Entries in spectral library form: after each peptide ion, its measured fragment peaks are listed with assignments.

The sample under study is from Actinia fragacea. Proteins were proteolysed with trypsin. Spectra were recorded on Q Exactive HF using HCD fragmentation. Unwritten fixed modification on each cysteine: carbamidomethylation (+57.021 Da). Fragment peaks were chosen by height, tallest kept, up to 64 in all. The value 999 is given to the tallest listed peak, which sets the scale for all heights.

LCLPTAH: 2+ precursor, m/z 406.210
110.071 386 immonium H
120.081 999
127.086 99
129.102 400
130.086 138
131.118 556
133.043 112 immonium C(cam)
136.075 225
147.112 259
155.081 210
156.076 769 y1
157.133 149
173.128 215
175.118 214
183.149 202
185.165 104
198.123 83
207.112 110
210.183 132
210.195 130
211.143 107
223.107 121
226.118 373
227.112 409 y2
233.164 106
244.165 142
246.127 317 a2
252.133 94 PTA-H2O internal
257.095 152
261.156 66
270.145 64 PTA internal
274.121 560 b2
294.180 119 LPT-H2O internal
297.191 141
301.186 217
303.780 81
312.191 75 LPT internal
328.160 102 y3
329.699 93
338.145 71
346.204 79
383.226 81 LPTA internal
414.197 70
424.181 86
425.213 945 y4
429.244 176
434.215 68
442.192 245
448.255 249
459.216 91
469.275 102
486.302 403
520.285 77 y5-H2O
530.294 73
538.296 389 y5
541.261 78
561.336 129
598.363 110
610.324 126
656.404 109
658.389 379
681.306 63
698.324 162 y6
713.427 334
Probability: 99%